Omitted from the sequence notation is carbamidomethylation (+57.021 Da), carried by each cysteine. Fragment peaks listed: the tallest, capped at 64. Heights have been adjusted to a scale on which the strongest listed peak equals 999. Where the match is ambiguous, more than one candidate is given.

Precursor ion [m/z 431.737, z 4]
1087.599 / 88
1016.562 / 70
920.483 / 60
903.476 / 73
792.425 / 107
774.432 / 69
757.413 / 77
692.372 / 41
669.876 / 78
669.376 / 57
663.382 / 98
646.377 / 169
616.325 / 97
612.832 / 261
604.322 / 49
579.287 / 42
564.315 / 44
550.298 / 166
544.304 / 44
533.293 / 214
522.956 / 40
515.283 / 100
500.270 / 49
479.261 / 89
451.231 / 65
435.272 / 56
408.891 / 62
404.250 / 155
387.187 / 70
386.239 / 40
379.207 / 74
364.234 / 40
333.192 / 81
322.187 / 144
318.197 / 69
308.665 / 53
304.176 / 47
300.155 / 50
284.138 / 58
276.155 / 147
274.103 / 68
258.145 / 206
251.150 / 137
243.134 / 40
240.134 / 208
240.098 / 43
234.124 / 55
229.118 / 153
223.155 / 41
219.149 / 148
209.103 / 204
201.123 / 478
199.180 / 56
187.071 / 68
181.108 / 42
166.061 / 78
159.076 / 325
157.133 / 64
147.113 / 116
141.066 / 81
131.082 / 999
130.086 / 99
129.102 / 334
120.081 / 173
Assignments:
| m/z | ion |
|---|---|
| 147.113 | y1 +K |
| 276.155 | y2 +E |
| 404.250 | y3 +K |
| 533.293 | y4 +E |
| 646.377 | y5 +L |
| 774.432 | y6 +Q |
| 903.476 | y7 +E |
| 1016.562 | y8 +L |
| 1087.599 | y9 +A |
| 544.304 | y9²⁺ |
| 612.832 | y10²⁺ +H |
| 408.891 | y10³⁺ |
| 669.376 | y11²⁺ +I |
| 159.076 | b2 +SA |
| 274.103 | b3 +D |
| 387.187 | b4 +L |
| 500.270 | b5 +I |
| 129.102 | y1-H2O |
| 130.086 | y1-NH3 |
| 258.145 | y2-H2O |
| 386.239 | y3-H2O |
| 515.283 | y4-H2O |
| 757.413 | y6-NH3 |
| 379.207 | y6-NH3²⁺ |
| 604.322 | y10-NH3²⁺ |
| 141.066 | b2-H2O |
| 131.082 | a2 |
| 181.108 | internal HA-CO |
| 187.071 | internal AD |
| 201.123 | internal DL-CO |
| 209.103 | internal HA |
| 223.155 | internal IH-CO |
| 229.118 | internal DL |
| 243.134 | internal LE |
| 251.150 | internal IH |
| 300.155 | internal ADL |
| 322.187 | internal IHA |
| 364.234 | internal LIH |
| 435.272 | internal LIHA |
| 451.231 | internal HALE |
| 479.261 | internal DLIH |
| 669.876 | y11²⁺ iso1 |
ID: SADLIHALEQLEKEK 99%
Modified residues: none
Formula: C75H126N20O26
Monoisotopic mass: 1722.9152 Da
Intensity explained: 76%
Cleavages seen: 13 of 14
Protein match: Transcription termination/antitermination protein NusA (nusA, A3DE47)
Observed mass: 1722.919 Da
Stretches of unproven order: S1-A2

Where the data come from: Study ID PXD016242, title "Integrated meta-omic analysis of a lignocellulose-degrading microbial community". Proteolysis: trypsin. Which instrument and fragmentation? Q Exactive and HCD.